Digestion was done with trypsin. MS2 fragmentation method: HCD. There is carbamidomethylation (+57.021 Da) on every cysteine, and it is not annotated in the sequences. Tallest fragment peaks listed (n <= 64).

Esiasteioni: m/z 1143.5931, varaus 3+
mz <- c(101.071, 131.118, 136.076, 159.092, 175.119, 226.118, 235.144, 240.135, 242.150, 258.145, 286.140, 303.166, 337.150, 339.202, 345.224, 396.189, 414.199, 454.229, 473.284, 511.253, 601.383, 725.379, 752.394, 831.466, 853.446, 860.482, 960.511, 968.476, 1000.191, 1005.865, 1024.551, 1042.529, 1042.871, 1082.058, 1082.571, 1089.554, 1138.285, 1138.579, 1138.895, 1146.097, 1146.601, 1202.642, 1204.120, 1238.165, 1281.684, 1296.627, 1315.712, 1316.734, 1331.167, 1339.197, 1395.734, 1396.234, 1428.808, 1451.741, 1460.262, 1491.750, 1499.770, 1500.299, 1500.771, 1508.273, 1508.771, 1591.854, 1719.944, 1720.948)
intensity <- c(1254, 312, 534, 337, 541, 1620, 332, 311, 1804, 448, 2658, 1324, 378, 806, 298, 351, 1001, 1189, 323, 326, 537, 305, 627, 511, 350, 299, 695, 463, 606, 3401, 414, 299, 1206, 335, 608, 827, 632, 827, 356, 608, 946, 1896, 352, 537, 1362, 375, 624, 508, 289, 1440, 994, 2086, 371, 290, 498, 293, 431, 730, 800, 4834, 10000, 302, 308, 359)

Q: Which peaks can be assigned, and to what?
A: 175.119 (y1), 345.224 (y3), 473.284 (y4), 601.383 (y5), 831.466 (y7), 960.511 (y8), 1089.554 (y9), 1202.642 (y10), 1315.712 (y11), 1428.808 (y12), 1591.854 (y13), 1719.944 (y14), 860.482 (y14^2), 1024.551 (y17^2), 1082.058 (y18^2), 1146.097 (y19^2), 1238.165 (y21^2), 1281.684 (y22^2), 1339.197 (y23^2), 1395.734 (y24^2), 1508.273 (y26^2), 286.140 (b3), 414.199 (b4), 511.253 (b5), 752.394 (b7), 1138.579 (b11), 1499.770 (y26-17^2), 396.189 (b4-18), 258.145 (a3), 226.118 (int. QP), 242.150 (int. IQ), 339.202 (int. IQP), 454.229 (int. DIQP), 101.071 (immonium Q), 136.076 (immonium Y), 1146.601 (y19^2 iso1), 1396.234 (y24^2 iso1), 1508.771 (y26^2 iso1), 1720.948 (y14 iso1)

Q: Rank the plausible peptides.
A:
#1 GDIQPQLDSALQDVNDKYLLLEETEKQAVR: confident

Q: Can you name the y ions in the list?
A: y1, y3, y4, y5, y7, y8, y9, y10, y11, y12, y13, y14, y17, y18, y19, y21, y22, y23, y24 and y26.

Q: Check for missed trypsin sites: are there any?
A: 2 (after K17 and K26).

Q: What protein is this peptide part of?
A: Protein MTSS 1 (MTSS1, O43312), residues 156 to 185.

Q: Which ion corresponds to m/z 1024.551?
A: m/z 1024.551 is labelled y17^2, which refers to the last 17 residues (VNDKYLLLEETEKQAVR), charge 2+.